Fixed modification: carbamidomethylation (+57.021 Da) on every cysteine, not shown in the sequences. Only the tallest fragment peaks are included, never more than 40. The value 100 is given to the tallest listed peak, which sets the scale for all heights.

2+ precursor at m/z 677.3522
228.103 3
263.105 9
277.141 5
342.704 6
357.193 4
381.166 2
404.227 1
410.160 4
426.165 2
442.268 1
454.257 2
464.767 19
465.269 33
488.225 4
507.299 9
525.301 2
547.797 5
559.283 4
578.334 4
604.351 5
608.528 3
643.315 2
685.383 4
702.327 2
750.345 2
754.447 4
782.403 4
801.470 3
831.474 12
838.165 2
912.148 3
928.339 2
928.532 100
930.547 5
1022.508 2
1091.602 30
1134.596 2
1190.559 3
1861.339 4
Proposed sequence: DFYPGAVTVAWK
Confidence: more likely than not
Neutral mass: 1352.690 Da
Peak assignments:
263.105: b2
357.193: int(VAW)
404.227: y3
426.165: b3
464.767: y9^2+
525.301: int(PGAVTV)
604.351: y5
750.345: b7
831.474: y8
928.532: y9
1091.602: y10

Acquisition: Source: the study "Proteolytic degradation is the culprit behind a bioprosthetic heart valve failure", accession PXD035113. Sampled organism(s): Homo sapiens. The digestion used trypsin. MS used: maXis.